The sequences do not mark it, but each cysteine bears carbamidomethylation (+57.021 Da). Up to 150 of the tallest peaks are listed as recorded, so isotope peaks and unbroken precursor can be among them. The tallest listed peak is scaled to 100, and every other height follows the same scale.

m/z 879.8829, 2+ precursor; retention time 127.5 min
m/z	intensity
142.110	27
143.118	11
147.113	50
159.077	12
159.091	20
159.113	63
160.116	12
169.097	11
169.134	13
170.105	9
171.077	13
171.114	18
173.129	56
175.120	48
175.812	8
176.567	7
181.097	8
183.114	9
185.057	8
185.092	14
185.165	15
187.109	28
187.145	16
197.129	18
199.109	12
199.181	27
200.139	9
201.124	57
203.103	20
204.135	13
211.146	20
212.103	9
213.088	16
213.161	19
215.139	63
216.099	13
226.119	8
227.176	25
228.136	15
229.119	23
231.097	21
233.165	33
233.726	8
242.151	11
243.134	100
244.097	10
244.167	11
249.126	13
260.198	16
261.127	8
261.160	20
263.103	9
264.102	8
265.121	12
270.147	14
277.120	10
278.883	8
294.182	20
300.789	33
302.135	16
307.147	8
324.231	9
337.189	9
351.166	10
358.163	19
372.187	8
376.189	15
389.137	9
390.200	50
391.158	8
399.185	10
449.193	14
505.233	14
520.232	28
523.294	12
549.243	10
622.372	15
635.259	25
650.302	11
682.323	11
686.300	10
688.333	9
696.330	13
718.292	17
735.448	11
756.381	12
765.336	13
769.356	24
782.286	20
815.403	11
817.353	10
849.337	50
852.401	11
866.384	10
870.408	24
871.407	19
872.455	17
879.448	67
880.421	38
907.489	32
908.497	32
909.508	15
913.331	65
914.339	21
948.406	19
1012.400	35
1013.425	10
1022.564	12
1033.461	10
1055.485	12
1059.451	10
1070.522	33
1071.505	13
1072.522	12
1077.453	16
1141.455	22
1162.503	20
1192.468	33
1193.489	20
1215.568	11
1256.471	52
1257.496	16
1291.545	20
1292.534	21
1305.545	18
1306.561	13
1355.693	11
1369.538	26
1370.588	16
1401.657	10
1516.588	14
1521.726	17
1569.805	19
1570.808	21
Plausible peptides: {"IEFLDEVMM(ox)DACNR": "95%"}
Mods: oxidation on M9; Monoisotopic mass: 1757.7423 Da; Share of listed intensity explained: 29%; Bond coverage: 11 of 13; Protein match: D-lactate dehydrogenase (cytochrome) (Ldhd, Q7TPJ4); Species: Rattus norvegicus; Order not fixed by the main ion series: I1-E2, C12-N13
Fragment matches:
175.12: y1
215.14: a2
243.13: b2
358.16: internal-LDE
372.19: b3-H2O
376.19: internal-FLD
390.20: b3
449.19: y3
505.23: internal-EFLD
520.23: y4
635.26: y5
718.29: y6-CH4SO
782.29: y6
849.34: y7-CH4SO
913.33: y7
914.34: y7 iso1
948.41: y8-CH4SO
1012.40: y8
1141.46: y9
1192.47: y10-CH4SO
1256.47: y10
1292.53: b11-H2O
1369.54: y11
Looks chimeric with: SPHPPEECVEEFQSLTSCLDFK (3+), giving y1 147.11, b2 185.09, y2 294.18, y5 682.32, y6 769.36, y7 870.41, y9 1070.52

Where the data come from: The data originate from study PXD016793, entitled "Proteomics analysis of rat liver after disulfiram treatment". Sample source (organism): Rattus norvegicus. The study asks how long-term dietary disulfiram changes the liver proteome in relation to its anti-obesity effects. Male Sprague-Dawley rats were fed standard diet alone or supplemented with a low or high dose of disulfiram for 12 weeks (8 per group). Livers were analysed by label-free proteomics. The peptides result from digestion with trypsin. Acquired on Q Exactive with HCD.